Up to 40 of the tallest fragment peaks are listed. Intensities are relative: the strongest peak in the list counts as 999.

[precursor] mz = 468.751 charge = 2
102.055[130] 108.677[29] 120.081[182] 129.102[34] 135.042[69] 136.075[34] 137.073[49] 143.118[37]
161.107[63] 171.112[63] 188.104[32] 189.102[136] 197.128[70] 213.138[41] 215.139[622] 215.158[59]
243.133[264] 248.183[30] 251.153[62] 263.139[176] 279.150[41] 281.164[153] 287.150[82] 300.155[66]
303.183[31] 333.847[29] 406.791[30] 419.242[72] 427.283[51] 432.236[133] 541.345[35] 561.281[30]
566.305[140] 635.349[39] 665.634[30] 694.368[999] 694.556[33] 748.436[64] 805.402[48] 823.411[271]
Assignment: LEGAFRPF
Posterior probability: 99%
Also possible: none
Modified residues: none; Chemical formula: C45H65N11O11; Bonds covered: 6 of 7; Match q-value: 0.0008; Measured neutral mass: 935.487 Da; Order not shown by the fragments: P7-F8
Fragment matches: 102.055: imm E | 120.081: imm F | 215.139: a2 | 243.133: b2 | 263.139: y2 | 300.155: b3 | 419.242: y3 | 432.236: int(GAFR) | 566.305: y4 | 694.368: y6 | 805.402: y7-18 | 823.411: y7

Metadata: The specimen is from Physcomitrium patens. The sample: material: protonema; treatment: high light; time: 1 h; mixed genotypes: wild type background (plastid roGFP2 sensor line) and gr1 knockout. Digestion: trypsin. The instrument in this experiment was Q Exactive; ions were fragmented by HCD.